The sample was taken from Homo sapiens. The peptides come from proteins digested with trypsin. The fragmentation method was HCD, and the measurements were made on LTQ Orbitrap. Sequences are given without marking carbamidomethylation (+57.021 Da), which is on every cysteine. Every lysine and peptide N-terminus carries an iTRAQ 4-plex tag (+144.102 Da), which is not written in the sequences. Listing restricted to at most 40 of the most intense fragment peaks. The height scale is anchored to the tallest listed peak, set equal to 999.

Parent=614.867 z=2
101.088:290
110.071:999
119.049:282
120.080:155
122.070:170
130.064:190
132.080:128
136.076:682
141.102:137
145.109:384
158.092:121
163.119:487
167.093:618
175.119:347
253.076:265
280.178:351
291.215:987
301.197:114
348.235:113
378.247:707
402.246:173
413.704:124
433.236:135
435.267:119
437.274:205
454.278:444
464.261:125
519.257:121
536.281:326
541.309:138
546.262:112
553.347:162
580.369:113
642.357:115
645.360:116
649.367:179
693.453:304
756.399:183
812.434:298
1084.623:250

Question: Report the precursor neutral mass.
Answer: 1227.719 Da; that is (m/z − 1.00728) times 2.

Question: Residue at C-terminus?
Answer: Arginine, written R.

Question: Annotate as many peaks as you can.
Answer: 136.076 is Imm-Y; 145.109 is tag ion; 158.092 is y1-NH3+; 175.119 is y1+; 437.274 is b5-H2O++; 519.257 is y4-NH3+; 536.281 is y4+; 580.369 is b2+; 649.367 is y5+; 693.453 is b3+; 812.434 is y6+

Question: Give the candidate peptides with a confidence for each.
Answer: KYLPTYR
P(correct): 99%
Alternatives: none close

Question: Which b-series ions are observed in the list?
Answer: b2 and b3.

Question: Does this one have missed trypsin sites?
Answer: Missed sites: 1, after K1.

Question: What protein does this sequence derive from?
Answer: Myeloperoxidase (MPO, P05164), residues 474 to 480.